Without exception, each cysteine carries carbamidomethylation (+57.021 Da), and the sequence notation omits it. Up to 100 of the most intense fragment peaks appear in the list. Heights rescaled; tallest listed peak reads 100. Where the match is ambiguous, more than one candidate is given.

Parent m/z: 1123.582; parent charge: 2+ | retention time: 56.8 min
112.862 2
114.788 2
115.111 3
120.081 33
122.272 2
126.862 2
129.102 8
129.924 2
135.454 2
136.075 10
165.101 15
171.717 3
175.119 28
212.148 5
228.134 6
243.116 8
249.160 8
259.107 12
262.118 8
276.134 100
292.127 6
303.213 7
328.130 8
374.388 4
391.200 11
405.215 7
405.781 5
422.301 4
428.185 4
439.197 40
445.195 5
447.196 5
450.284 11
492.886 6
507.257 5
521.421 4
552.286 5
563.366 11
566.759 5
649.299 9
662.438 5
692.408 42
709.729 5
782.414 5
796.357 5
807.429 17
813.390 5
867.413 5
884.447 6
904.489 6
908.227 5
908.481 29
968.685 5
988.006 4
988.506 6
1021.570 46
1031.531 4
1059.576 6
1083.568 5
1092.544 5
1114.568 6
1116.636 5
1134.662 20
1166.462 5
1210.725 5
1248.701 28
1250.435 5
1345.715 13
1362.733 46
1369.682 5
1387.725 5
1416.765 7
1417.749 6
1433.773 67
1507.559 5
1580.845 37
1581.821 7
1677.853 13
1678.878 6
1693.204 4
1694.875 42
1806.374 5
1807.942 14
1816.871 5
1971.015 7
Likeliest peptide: FQYLNFANNILTDELFKR
Probability: 0.99
Theoretical neutral mass: 2245.1532 Da
Backbone bonds with an ion: 16 of 17
Neutral mass: 2245.149 Da
Residues whose order the peaks leave open: F1-Q2
Annotated peaks:
120.081  imm F
136.075  imm Y
175.119  y1
228.134  int(LN)
259.107  b2-NH3
262.118  int(NF)
276.134  b2
292.127  int(QY)
303.213  y2
391.200  int(YLN)
405.215  int(QYL)
439.197  b3
447.196  int(NFAN)
450.284  y3
552.286  b4
563.366  y4
649.299  b5-NH3
692.408  y5
782.414  y13-NH3++
796.357  b6-NH3
807.429  y6
813.390  b6
867.413  b7-NH3
904.489  y15++
908.481  y7
1021.570  y8
1114.568  p-H2O++
1116.636  y9-H2O
1134.662  y9
1248.701  y10
1345.715  y11-NH3
1362.733  y11
1416.765  y12-NH3
1433.773  y12
1580.845  y13
1677.853  y14-NH3
1694.875  y14
1807.942  y15
1971.015  y16

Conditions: The peptide ions were fragmented by HCD. Sample: chemically synthesised peptides.